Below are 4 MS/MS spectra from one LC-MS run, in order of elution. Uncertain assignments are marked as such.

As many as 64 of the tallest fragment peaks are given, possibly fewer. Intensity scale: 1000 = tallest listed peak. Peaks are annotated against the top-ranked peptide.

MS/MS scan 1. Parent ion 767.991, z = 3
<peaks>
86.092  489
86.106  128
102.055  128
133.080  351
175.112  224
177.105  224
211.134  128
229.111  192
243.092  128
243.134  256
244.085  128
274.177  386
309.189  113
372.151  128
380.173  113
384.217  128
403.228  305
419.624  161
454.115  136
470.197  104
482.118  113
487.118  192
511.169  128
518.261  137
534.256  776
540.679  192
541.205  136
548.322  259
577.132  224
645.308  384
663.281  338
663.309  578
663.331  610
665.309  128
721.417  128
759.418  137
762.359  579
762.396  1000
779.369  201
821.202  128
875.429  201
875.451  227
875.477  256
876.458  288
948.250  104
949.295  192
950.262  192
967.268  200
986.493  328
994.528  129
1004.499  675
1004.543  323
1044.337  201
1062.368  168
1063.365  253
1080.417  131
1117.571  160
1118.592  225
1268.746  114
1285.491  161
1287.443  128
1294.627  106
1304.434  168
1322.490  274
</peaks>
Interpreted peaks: 175.112 [y1], 534.256 [y5], 762.359 [y7], 102.055 [imm(E)]
Top hit: TNGMSVGEYTHFSEDIGSQSR
Certainty: 0.60
Observed mass: 2300.951 Da

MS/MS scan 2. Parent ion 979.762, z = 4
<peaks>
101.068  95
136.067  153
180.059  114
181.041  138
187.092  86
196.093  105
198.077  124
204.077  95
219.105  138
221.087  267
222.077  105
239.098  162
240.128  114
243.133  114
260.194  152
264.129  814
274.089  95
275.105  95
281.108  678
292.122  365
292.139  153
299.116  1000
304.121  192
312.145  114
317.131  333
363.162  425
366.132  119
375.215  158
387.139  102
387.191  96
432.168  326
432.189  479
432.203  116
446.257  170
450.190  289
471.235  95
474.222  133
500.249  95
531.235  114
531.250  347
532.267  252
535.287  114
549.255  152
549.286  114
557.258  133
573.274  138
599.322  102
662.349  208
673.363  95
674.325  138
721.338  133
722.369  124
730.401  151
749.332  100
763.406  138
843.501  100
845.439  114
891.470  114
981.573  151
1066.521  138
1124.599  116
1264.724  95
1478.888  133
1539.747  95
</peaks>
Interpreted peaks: 260.194 [y2], 375.215 [y3], 446.257 [y4], 673.363 [y6], 730.401 [y7], 843.501 [y8], 1264.724 [y12], 1478.888 [y14], 845.439 [y25+++], 1124.599 [y22-NH3++], 240.128 [b3-H2O], 674.325 [b7-NH3], 101.068 [imm(Q)]
Top hit: TGVKAYASVTTTSDVAVQSGSLSNLTLNGIHLGNIADIK
Certainty: 0.60
Observed mass: 3915.019 Da

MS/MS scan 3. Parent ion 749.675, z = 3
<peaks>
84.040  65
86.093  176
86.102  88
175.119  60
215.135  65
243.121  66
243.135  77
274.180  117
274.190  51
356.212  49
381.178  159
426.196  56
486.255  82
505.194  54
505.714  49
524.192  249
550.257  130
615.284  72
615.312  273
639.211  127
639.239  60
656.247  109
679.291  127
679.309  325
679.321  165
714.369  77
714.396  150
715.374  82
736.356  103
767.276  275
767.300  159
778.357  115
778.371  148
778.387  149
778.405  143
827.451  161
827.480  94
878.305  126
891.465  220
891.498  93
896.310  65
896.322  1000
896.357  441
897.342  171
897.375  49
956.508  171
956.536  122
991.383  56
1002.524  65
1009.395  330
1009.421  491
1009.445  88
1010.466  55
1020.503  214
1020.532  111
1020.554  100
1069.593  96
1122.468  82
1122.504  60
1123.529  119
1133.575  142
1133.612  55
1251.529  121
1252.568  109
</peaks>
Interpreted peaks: no ion series assigned
Top hit: none found
Observed mass: 2246.003 Da

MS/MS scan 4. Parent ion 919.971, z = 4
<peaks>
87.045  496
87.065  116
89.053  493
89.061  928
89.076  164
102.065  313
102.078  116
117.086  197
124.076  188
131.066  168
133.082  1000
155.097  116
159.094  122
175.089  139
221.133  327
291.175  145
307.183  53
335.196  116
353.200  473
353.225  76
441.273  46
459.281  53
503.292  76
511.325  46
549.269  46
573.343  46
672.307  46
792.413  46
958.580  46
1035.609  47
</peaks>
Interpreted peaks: no ion series assigned
Top hit: no confident match
Observed mass: 3675.855 Da

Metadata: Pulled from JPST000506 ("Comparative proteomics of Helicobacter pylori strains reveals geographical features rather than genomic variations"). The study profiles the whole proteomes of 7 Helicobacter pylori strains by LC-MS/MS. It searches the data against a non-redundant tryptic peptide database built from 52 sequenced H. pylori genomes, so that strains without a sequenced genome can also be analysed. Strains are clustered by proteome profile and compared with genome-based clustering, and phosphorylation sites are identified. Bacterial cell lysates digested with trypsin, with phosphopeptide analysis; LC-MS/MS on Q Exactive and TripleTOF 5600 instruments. Conditions of this sample: organism: Helicobacter pylori. The sample was digested using trypsin.